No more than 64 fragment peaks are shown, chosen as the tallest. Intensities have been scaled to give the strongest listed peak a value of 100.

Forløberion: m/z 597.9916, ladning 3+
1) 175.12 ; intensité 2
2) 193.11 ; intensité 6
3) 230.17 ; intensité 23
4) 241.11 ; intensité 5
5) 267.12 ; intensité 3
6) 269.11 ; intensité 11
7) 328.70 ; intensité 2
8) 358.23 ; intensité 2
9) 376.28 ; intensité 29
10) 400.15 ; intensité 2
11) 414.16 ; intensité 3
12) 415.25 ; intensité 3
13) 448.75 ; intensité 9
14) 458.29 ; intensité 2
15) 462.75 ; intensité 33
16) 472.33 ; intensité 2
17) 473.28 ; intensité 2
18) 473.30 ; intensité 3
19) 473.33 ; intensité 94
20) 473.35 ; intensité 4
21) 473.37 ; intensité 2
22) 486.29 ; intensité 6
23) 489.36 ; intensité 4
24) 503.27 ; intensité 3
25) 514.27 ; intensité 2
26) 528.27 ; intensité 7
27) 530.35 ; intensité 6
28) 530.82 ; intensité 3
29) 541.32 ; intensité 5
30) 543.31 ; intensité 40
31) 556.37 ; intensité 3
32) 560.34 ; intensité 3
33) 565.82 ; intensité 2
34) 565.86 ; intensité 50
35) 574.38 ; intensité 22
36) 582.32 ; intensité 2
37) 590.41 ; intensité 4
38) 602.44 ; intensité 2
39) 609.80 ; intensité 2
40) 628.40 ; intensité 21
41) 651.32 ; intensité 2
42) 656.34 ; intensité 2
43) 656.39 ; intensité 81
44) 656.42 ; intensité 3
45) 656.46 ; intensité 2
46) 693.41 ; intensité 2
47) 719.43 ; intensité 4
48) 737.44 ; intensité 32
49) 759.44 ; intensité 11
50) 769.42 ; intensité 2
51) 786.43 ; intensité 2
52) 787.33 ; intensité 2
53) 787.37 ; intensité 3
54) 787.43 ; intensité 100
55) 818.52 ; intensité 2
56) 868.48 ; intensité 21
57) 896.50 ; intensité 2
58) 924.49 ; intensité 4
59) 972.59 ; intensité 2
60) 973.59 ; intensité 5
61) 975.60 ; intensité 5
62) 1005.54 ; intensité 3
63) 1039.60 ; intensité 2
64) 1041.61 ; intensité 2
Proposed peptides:
- [+229.1629]-GAGAGLMHMYTPK[+229.1629] (confidence 0.99)
PTMs: a TMT 6/10/11-plex tag on the N-terminus and a TMT 6/10/11-plex tag on K13; Theoretical neutral mass: 1790.9577 Da; Precursor error: -2.7 ppm
Annotated peaks: cleaved tag (230.17), internal MH-CO (241.11), internal MH (269.11), b2 (358.23), y1 (376.28), internal MHM (400.15), b3 (415.25), a4 (458.29), b8^2+ (462.75), y2 (473.33), b4 (486.29), y6^2+ (503.27), b9^2+ (528.27), b5 (543.31), y3-H2O (556.37), y3 (574.38), b10^2+ (609.80), a6 (628.40), b11-H2O^2+ (651.32), b6 (656.39), y4-H2O (719.43), y4 (737.44), a7 (759.44), b7-H2O (769.42), b7 (787.43), y5 (868.48), a8 (896.50), b8 (924.49), y6 (1005.54)

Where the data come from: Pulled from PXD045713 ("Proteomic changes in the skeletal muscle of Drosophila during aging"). The sample was sourced from Drosophila melanogaster. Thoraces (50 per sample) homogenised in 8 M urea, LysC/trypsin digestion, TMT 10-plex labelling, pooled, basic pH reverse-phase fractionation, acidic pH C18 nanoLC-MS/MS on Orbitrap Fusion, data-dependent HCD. Sample conditions: run type: fraction series; strain: w1118; material: thorax (skeletal muscle), male; mixed conditions: age 1 week and 8 weeks; fraction: 5. Cleavage enzyme: trypsin. Spectra were recorded on Orbitrap Fusion using HCD fragmentation.